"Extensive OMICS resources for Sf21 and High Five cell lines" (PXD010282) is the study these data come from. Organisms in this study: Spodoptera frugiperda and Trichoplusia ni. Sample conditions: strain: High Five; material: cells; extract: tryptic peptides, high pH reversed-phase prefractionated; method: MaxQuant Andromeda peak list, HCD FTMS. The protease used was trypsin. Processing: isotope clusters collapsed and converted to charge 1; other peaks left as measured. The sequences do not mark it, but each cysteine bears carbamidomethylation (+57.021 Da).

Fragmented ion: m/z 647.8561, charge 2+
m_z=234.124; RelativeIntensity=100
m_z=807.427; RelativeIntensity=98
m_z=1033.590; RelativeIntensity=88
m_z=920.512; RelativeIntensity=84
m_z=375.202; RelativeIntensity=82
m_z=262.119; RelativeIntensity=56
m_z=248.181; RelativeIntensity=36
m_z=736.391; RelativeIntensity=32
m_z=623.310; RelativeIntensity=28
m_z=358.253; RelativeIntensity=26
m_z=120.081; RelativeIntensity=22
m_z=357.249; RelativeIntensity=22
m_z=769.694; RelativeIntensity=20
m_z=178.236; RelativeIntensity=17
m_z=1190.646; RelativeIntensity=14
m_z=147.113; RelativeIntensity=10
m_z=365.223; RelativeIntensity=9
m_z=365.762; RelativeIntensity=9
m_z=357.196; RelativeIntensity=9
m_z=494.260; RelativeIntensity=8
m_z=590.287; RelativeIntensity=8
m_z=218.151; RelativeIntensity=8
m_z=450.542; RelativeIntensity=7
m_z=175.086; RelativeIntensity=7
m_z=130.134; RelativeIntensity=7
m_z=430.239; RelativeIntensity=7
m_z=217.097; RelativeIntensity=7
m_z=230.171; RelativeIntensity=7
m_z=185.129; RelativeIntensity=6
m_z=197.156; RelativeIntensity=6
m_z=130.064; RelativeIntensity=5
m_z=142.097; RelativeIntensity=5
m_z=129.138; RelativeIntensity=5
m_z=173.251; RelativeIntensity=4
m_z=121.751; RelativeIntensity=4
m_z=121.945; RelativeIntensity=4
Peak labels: y1 +K 147.11, y2 +A 218.15, y3 +F 365.22, y4 +E 494.26, y5 +E 623.31, y6 +I 736.39, y7 +A 807.43, y8 +L 920.51, y9 +L 1033.59, b2 +NF 262.12, b3 +L 375.20, b3-H2O 357.20, a2 234.12, int LA 185.13, imm. F 120.08
Top hit: NFLLAIEEFAK
Assignment confidence: 0.99
PTMs: none | Intensity explained: 74% | From protein: Dolichyl-diphosphooligosaccharide--protein glycosyltransferase subunit 1 (LOC113496782, A0A7E5VU81) | Protein positions: 73-83 | Observed mass: 1293.698 Da | Residues whose order the peaks leave open: N1-F2